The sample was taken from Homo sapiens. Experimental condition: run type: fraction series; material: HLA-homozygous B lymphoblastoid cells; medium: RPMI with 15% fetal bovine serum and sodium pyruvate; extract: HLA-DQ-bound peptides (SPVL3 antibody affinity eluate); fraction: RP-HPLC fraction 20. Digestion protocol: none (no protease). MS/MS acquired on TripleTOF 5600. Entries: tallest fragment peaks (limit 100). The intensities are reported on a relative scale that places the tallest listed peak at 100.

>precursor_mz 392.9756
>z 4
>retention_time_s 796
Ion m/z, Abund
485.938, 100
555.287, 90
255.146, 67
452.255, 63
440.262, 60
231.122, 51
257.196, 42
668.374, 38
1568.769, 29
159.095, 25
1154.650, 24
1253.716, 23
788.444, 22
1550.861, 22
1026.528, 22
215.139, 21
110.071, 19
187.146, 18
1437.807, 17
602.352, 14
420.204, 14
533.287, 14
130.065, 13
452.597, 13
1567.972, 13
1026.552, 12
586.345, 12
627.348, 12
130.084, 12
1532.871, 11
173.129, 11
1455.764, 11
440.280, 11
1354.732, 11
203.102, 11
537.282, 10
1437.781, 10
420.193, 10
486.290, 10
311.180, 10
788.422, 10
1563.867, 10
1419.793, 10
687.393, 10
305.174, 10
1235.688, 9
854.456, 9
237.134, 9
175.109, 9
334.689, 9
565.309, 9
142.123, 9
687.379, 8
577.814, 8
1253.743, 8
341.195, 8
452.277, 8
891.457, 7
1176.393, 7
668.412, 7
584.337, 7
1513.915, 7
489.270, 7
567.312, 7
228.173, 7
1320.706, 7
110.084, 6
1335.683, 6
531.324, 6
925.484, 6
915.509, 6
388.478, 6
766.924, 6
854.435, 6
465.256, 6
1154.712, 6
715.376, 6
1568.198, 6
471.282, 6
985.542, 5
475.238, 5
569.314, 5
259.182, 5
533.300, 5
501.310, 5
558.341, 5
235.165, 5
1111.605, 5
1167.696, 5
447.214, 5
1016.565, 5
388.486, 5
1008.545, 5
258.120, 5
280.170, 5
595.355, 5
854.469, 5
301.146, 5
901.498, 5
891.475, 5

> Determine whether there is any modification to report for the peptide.
Modifications to report: none.

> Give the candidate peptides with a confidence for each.
1. ITTVKTAWLDGKHV: near certain, 99%

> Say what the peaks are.
- y13^3, 485.938
- y5, 555.287
- y2, 255.146
- y12^3, 452.255
- y4, 440.262
- y6, 668.374
- y10, 1154.650
- y11, 1253.716
- y9, 1026.528
- b2, 215.139
- Imm-H, 110.071
- a2, 187.146
- y11^2, 627.348
- y12, 1354.732
- internal TT, 203.102
- y5-18, 537.282
- y13-18, 1437.781
- y11-18, 1235.688
- y7, 854.456
- y2-18, 237.134
- internal TT-28, 175.109
- y6^2, 334.689
- b10^2, 565.309
- y10^2, 577.814
- y8, 925.484
- precursor-18^4, 388.478
- y10-17^2, 569.314
- b10-18, 1111.605
- y9-18, 1008.545
- b8, 901.498

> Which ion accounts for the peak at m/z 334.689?
The signal at m/z 334.689 is annotated y6^2: the last 6 residues (LDGKHV), charge 2+.

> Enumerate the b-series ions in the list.
b2, b8 and b10.

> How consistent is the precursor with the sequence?
Error +0.7 ppm vs. calculated m/z 392.9753.

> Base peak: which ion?
The ion y13^3 accounts for m/z 485.938: the last 13 residues (TTVKTAWLDGKHV), charge 3+.